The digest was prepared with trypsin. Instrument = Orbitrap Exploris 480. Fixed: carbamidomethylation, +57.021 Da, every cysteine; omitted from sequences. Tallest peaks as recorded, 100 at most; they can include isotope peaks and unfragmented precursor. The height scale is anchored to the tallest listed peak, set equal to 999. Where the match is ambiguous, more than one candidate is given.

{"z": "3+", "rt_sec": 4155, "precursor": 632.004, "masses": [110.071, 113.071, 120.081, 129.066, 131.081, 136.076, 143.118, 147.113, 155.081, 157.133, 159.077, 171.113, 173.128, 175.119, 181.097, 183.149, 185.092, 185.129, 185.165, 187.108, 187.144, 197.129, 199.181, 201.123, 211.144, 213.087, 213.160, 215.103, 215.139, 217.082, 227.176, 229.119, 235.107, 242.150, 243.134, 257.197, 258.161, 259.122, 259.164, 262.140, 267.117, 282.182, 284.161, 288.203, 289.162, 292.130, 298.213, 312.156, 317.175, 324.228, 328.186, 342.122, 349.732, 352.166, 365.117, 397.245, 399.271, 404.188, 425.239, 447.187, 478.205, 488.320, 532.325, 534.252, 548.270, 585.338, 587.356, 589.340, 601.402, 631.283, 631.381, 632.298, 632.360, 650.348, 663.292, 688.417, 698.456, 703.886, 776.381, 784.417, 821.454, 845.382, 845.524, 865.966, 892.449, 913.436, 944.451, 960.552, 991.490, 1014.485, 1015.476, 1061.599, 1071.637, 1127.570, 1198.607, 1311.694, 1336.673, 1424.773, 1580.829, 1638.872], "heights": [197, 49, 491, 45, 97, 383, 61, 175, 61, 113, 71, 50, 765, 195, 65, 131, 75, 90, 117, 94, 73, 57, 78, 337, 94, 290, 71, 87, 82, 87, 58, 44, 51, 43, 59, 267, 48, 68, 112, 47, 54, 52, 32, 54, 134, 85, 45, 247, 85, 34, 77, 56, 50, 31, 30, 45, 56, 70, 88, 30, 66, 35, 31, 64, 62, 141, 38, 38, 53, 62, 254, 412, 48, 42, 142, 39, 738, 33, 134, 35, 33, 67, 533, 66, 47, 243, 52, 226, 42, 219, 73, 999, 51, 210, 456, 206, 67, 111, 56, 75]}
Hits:
1. GTPDVIIALTHLDSAQDK (confidence 0.99)
Modifications: none | Molecular formula: C82H136N22O29 | Intensity explained: 23% | Bonds covered: 13 of 17 | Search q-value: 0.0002 | Observed mass: 1892.990 Da | Cleavage: one end was not made by the enzyme
Peaks accounted for:
| m/z | ion |
|---|---|
| 1198.607 | y11 |
| 312.156 | internal PDV |
| 913.436 | y8 |
| 1014.485 | y9 |
| 1127.570 | y10 |
| 1311.694 | y12 |
| 110.071 | H immonium |
| 147.113 | y1 |
| 663.292 | y6 |
| 776.381 | y7 |
| 1424.773 | y13 |
| 131.081 | a2 |
| 425.239 | internal PDVI |
| 328.186 | internal DVI |
| 1638.872 | y15 |
| 159.077 | b2 |
| 548.270 | y5 |
| 262.140 | y2 |
| 298.213 | internal IIA |
| 703.886 | y13-H2O^2 |